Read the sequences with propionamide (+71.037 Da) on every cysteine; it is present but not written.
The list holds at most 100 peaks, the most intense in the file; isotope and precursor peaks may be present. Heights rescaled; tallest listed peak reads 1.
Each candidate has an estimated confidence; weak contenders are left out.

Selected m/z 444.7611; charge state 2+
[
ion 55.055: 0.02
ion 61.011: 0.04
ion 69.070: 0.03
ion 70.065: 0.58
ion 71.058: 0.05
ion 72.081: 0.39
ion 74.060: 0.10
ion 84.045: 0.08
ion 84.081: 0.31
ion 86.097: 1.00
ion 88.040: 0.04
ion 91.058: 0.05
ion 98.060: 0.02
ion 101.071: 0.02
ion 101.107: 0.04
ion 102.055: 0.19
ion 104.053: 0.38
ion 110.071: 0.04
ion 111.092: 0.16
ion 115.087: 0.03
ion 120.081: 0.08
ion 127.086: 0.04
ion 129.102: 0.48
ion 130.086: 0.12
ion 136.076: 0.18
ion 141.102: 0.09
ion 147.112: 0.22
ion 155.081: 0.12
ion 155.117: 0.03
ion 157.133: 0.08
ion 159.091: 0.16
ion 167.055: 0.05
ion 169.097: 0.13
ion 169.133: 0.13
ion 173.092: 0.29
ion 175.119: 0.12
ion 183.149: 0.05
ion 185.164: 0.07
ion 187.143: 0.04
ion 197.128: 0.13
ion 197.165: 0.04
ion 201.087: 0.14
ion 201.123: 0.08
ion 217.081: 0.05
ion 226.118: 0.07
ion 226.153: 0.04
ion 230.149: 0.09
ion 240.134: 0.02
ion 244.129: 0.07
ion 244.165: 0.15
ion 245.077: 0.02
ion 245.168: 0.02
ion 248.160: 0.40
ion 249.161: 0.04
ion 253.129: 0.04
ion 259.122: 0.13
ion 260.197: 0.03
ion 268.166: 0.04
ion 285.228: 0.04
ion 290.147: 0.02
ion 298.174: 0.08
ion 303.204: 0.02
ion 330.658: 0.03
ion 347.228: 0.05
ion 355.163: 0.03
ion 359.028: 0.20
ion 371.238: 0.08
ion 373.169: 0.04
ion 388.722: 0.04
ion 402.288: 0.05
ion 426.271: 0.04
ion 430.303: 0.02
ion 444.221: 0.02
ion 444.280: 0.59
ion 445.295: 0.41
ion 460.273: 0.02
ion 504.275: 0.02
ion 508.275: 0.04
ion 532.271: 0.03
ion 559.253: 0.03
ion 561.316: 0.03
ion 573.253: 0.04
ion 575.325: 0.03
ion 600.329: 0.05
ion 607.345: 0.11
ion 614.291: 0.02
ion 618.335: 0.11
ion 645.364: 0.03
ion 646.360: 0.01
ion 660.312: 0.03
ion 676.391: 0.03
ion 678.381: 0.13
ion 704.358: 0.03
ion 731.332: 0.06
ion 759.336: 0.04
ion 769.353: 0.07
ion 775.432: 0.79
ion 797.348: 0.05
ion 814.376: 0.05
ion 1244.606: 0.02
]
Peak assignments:
- 147.11: y1 +K
- 244.17: y2 +P
- 508.28: y4 +TY
- 607.35: y5 +V
- 678.38: y6 +A
- 775.43: y7 +P
- 645.36: b6
- 129.10: y1-H2O
- 130.09: y1-NH3
- 226.15: y2-H2O
- 183.15: a2
- 268.17: PAV internal
- 70.07: P immonium
- 72.08: V immonium
- 74.06: T immonium
- 84.08: K-NH3 immonium
- 86.10: L/I immonium
- 101.11: K immonium
- 136.08: Y immonium
- 245.17: y2 iso1
Best candidate: IPAVTYPK
Chance of being right: 99%
Modifications: none | Calculated mass: 887.5117 Da | Explained intensity: 43% | Bond coverage: 6 of 7 | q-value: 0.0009 | Measured neutral mass: 887.508 Da
Another precursor seems to contribute: AEDKEWMPVTK, 3+, precursor 445.22. Ions: b2 201.09, y2 248.16, y3 347.23, y4 444.28, b5 573.25, y5 575.33

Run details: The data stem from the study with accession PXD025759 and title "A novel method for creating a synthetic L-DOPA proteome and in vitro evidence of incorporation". Sample from Homo sapiens. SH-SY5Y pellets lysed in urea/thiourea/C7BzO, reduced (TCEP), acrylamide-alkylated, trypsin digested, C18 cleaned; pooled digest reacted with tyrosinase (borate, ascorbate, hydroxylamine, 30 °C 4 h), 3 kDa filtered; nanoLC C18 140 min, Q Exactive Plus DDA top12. Experimental condition: strain: SH-SY5Y; material: cell lysate tryptic digest (pooled, untreated cells); treatment: none (unconverted control digest); dose: none. Protease for the digest: trypsin.